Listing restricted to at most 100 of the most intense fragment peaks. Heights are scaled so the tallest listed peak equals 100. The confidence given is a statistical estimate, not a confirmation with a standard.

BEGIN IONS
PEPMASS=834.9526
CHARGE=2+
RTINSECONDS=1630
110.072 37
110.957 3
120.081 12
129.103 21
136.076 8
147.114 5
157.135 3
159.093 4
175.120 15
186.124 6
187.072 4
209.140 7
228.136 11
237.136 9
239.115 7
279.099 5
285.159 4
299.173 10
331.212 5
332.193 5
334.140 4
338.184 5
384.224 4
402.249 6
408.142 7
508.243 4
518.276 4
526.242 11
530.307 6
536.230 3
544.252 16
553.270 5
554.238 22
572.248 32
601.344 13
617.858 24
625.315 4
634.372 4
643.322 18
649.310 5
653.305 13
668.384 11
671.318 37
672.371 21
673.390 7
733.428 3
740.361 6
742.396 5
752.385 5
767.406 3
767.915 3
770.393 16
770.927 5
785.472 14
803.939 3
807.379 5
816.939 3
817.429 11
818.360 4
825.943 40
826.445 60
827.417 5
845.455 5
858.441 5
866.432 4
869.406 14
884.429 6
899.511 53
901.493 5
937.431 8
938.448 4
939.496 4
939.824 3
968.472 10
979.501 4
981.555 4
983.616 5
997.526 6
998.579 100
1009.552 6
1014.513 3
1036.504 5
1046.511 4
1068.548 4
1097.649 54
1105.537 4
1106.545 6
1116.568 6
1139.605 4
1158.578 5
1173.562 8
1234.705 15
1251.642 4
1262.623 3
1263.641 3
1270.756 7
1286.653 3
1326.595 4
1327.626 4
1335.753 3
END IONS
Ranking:
* EGFTHVVNLAAQAGVR (prob. 0.99)
Molecular formula: C73H117N23O22
Theoretical neutral mass: 1667.8744 Da
Mass error: +9.8 ppm
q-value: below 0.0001
Protein match: NAD-dependent epimerase/dehydratase family protein (DVU_3356, Q725R8)
Protein positions: 75-90
Species: Nitratidesulfovibrio vulgaris
Peak labels: 175.120 [y1] | 331.212 [y3] | 402.249 [y4] | 530.307 [y5] | 601.344 [y6] | 785.472 [y8] | 899.511 [y9] | 998.579 [y10] | 1097.649 [y11] | 1234.705 [y12] | 617.858 [y12^2] | 1335.753 [y13] | 668.384 [y13^2] | 187.072 [b2] | 334.140 [b3] | 572.248 [b5] | 671.318 [b6] | 770.393 [b7] | 884.429 [b8] | 1068.548 [b10] | 981.555 [y10-NH3] | 554.238 [b5-H2O] | 653.305 [b6-H2O] | 979.501 [b9-H2O] | 544.252 [a5] | 643.322 [a6] | 742.396 [a7] | 825.943 [p-H2O^2] | 209.140 [internal HV-CO] | 228.136 [internal NL] | 237.136 [internal HV] | 239.115 [internal TH] | 299.173 [internal NLA] | 338.184 [internal THV] | 384.224 [internal LAAQ] | 110.072 [imm H] | 120.081 [imm F] | 826.445 [p-H2O^2 isotope]

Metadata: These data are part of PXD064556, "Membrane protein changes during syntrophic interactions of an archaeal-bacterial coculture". Organisms in this study: Nitratidesulfovibrio vulgaris str. Hildenborough and Methanococcus maripaludis S2. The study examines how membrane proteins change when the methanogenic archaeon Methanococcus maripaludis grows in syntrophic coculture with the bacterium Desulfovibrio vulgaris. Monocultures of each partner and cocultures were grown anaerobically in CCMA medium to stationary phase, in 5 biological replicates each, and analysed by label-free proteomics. Sample conditions: material: whole cells; medium: CCMA medium, anaerobic, 37 °C; time: stationary phase. Proteins were digested with trypsin. Setup: Orbitrap Exploris 480, HCD.